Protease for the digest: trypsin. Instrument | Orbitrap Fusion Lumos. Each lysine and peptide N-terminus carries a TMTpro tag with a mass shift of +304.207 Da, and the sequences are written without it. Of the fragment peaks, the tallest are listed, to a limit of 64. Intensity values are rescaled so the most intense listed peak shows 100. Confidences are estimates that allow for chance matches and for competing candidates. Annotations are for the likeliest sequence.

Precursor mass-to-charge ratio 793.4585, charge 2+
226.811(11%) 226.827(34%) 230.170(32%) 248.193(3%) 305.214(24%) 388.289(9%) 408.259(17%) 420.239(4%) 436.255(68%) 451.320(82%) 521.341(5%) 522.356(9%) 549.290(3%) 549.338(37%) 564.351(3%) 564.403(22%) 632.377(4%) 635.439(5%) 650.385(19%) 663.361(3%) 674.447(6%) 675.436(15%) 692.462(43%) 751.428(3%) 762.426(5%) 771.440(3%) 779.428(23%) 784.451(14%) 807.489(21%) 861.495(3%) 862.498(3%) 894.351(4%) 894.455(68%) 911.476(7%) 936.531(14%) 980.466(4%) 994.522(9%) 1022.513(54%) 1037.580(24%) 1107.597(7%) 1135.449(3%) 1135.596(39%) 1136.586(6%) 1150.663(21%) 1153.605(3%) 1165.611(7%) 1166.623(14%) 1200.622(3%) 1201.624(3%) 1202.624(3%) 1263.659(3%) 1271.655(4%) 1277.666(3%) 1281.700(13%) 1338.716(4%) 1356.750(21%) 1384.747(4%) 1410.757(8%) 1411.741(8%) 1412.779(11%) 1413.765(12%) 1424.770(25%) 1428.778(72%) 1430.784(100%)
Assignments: y1 = 451.320, y2 = 564.403, y3 = 692.462, y4 = 807.489, y5 = 936.531, y6 = 1037.580, y7 = 1150.663, b1 = 436.255, b2 = 549.338, b3 = 650.385, b4 = 779.428, b5 = 894.455, b6 = 1022.513, b7 = 1135.596, y3-H2O = 674.447, y3-NH3 = 675.436, b3-H2O = 632.377, a1 = 408.259, a2 = 521.341, a4 = 751.428, a6 = 994.522, a7 = 1107.597, precursor-H2O^2 = 784.451, whole tag = 305.214
Best match: MLTEDQIK - 0.99
Calculated monoisotopic mass: 1584.9042 Da | Precursor error: -1.1 ppm | Cleavages seen: 7 of 7 | Residues the ladder does not order: none